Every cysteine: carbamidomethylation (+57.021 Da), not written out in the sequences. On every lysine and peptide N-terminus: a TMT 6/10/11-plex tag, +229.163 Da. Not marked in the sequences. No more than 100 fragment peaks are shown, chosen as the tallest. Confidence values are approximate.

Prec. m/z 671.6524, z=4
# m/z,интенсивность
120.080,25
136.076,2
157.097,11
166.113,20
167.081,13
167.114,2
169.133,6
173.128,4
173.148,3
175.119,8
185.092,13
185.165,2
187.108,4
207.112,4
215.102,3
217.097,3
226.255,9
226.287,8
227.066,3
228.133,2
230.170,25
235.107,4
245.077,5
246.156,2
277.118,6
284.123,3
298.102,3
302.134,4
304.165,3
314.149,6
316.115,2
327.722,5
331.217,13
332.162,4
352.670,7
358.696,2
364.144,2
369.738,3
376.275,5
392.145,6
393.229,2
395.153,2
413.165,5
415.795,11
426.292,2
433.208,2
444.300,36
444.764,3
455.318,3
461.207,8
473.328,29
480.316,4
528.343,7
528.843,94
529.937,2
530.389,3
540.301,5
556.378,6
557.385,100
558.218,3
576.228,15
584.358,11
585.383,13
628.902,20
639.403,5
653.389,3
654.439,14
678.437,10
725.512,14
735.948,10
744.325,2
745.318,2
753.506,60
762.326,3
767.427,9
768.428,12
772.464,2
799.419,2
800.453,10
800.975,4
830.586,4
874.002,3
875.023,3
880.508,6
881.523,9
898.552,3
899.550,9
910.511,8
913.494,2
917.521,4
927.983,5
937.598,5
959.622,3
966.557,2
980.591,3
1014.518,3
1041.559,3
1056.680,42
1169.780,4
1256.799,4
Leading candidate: TLLPVPSFEDVSIPEKPK, probability 99%
Elemental formula: C117[13C]12H210N23[15N]3O34; Calculated monoisotopic mass: 2682.5816 Da; Intensity explained: 72%; Bond coverage: 16 of 17; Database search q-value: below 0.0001; From protein: Large ribosomal subunit protein uL16m (MRPL16, Q9NX20); Measured neutral mass: 2682.580 Da
Annotation:
  557.385 b3
  528.843 y5^2+
  753.506 b5
  1056.680 y5
  444.300 b2
  473.328 y2
  120.080 Imm-F
  230.170 whole tag
  628.902 y7^2+
  576.228 int(PSFED)
  725.512 a5
  654.439 b4
  185.092 int(PS)
  331.217 b1
  167.081 int(PS-H2O)
  585.383 y6^2+
  157.097 int(PS-CO)
  584.358 int(PEK)
  415.795 y3^2+
  735.948 y9^2+
  678.437 y8^2+
  314.149 int(PSF-H2O)
  392.145 int(FED)
  277.118 int(FE)
  937.598 b7
  245.077 int(ED)
  376.275 y1
  235.107 int(SF)
  187.108 int(VS)
  207.112 int(SF-CO)
  830.586 y3
  1256.799 y7
  332.162 int(PSF)
  302.134 int(DVS)
  917.521 y12^2+
  480.316 y4^2+
  874.002 y11^2+
  215.102 int(DV)
  284.123 int(DVS-H2O)
  217.097 int(SF-H2O)
  455.318 y2-H2O
  959.622 y4
  227.066 int(ED-H2O)
  426.292 b2-H2O

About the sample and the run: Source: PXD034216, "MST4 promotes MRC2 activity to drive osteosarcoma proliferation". The origin of the sample is Homo sapiens. Sample details: strain: SaOS-2; material: osteosarcoma cells; tmt mix: MST4 overexpression and empty vector control, three replicates each. Digested with trypsin. Which instrument and fragmentation? Orbitrap Fusion and HCD.